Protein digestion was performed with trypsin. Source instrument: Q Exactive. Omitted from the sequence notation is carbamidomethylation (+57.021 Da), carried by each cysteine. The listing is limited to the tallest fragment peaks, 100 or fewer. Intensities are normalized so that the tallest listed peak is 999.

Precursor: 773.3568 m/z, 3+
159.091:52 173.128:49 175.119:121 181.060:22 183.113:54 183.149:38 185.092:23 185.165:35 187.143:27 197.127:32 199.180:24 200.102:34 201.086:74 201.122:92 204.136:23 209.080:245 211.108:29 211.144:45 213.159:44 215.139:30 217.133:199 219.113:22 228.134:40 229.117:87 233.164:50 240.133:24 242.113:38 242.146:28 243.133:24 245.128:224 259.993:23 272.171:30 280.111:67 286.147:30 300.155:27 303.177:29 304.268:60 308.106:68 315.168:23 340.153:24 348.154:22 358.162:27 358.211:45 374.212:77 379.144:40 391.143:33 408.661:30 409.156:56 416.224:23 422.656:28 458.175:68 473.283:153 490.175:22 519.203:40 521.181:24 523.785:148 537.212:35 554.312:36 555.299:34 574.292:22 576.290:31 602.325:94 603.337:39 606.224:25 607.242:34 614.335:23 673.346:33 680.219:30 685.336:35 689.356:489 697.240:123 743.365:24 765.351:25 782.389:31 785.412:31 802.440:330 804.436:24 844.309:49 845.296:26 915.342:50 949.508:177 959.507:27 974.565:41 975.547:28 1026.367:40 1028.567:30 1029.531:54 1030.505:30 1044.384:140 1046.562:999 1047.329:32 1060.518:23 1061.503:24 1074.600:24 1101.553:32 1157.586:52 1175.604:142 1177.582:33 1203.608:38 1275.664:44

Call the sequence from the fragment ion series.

Precursor (3+) at m/z 773.3568: neutral mass 2317.049 Da.

y ladder (C-terminus first), start = water + proton (19.018):
y1 175.119: +156.101 = R
y2 303.177: +128.058 = Q
y3 374.212: +71.035 = A
y4 473.283: +99.071 = V
y5 602.325: +129.042 = E
y6 689.356: +87.031 = S
y7 802.440: +113.084 = L/I
y8 949.508: +147.068 = F
y9 1046.562: +97.054 = P
y10 1175.604: +129.042 = E
Delta mass, final y ion to intact peptide (MH+): 1142.45 = an open gap

From the N-terminus, the b series, with one proton (1.007) as its origin:
b2 308.106: +307.099 = a gap that may be C(+57.02) + F (this step gives no order)
b3 409.156: +101.050 = T
b4 537.212: +128.056 = Q
b5 697.240: +160.028 = C(+57.02)
b6 844.309: +147.069 = F
b7 915.342: +71.033 = A
b8 1044.384: +129.042 = E

b 1044.384 plus y 1175.604 differs from the neutral mass plus two protons by 99.08 = V

The steps fix [307.099 Da]TQCFAEVEPFLSEVAQR, where a mass stands for residues that they leave open. L is written for L/I.

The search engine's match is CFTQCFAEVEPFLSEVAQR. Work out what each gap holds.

307.099: C(+57.02)F, 307.099 by calculation
Calculated mass 2317.051 Da; observed 2317.049 Da.

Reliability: 99%
Fragment assignments:
* 173.13 = LS-CO internal
* 175.12 = y1
* 183.11 = LS-H2O internal
* 200.10 = AQ internal
* 201.09 = AE internal
* 201.12 = LS internal
* 211.11 = EV-H2O internal
* 217.13 = PF-CO internal
* 219.11 = FA internal
* 229.12 = EV internal
* 245.13 = PF internal
* 280.11 = a2
* 286.15 = y2-NH3
* 300.16 = AEV internal
* 303.18 = y2
* 308.11 = b2
* 348.15 = FAE internal
* 358.16 = EVE internal
* 358.21 = PFL internal
* 374.21 = y3
* 379.14 = CFA internal
* 391.14 = b3-H2O
* 409.16 = b3
* 473.28 = y4
* 519.20 = b4-H2O
* 523.79 = y9++
* 537.21 = b4
* 602.33 = y5
* 680.22 = b5-NH3
* 689.36 = y6
* 697.24 = b5
* 785.41 = y7-NH3
* 802.44 = y7
* 844.31 = b6
* 915.34 = b7
* 949.51 = y8
* 1029.53 = y9-NH3
* 1044.38 = b8
* 1046.56 = y9
* 1157.59 = y10-H2O
* 1175.60 = y10